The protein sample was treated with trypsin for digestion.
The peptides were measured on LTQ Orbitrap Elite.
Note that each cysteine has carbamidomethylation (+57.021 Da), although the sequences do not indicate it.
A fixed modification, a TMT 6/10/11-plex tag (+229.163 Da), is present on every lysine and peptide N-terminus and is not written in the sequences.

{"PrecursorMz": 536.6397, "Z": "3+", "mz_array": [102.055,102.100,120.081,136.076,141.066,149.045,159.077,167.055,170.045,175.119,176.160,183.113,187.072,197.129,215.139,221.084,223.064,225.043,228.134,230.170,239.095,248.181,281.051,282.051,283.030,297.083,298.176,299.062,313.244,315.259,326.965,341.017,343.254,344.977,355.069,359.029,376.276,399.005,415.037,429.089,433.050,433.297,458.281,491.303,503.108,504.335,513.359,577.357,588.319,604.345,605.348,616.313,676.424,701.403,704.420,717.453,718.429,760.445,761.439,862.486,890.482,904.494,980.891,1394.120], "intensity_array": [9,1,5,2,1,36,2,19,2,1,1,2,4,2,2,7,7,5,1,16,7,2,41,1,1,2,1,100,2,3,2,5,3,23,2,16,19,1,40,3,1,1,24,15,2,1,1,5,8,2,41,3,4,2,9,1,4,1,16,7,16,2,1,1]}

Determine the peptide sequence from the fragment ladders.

The precursor is at m/z 536.6397, its charge is 3+, and its neutral mass is 1606.897 Da.

y series from the C-terminal end, starting value H2O + H+ (19.018):
y1 376.276: +357.258 = K(+229.16)
y2 491.303: +115.027 = D
y4 718.429: +227.126 = a gap that fits A + R, or L/I + N, or Q + V (order open)
y(n) 904.494: +186.065 = a gap that fits W, or A + D, or E + G (order open)
Subtract the last y ion from the whole peptide (MH+): 703.41 = a gap of unknown composition

Start at 1.007 (a proton) and follow the b series from the N-terminus:
b1 343.254: +342.247 = L/I with the terminal +229.16
b2 458.281: +115.027 = D
b3 605.348: +147.067 = F
b4 704.420: +99.072 = V
b5 761.439: +57.019 = G
b6 890.482: +129.043 = E

Together the steps give LDFVGE(227.126 Da)DK, with each open stretch written as its mass. Any L could be I.

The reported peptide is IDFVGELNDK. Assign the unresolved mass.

- LN: calculated 227.127, observed 227.126
Total: 1606.897 Da calculated, 1606.897 Da from the precursor.

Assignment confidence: secure
Fragment matches:
b3	605.35
b2	458.28
y1	376.28
cleaved tag	230.17
b5	761.44
b6	890.48
y2	491.30
b4	704.42
imm. E	102.06
y3-NH3	588.32
a6	862.49
a3	577.36
imm. F	120.08
y4	718.43
a4	676.42
b1	343.25
a1	315.26
y4-NH3	701.40
y6	904.49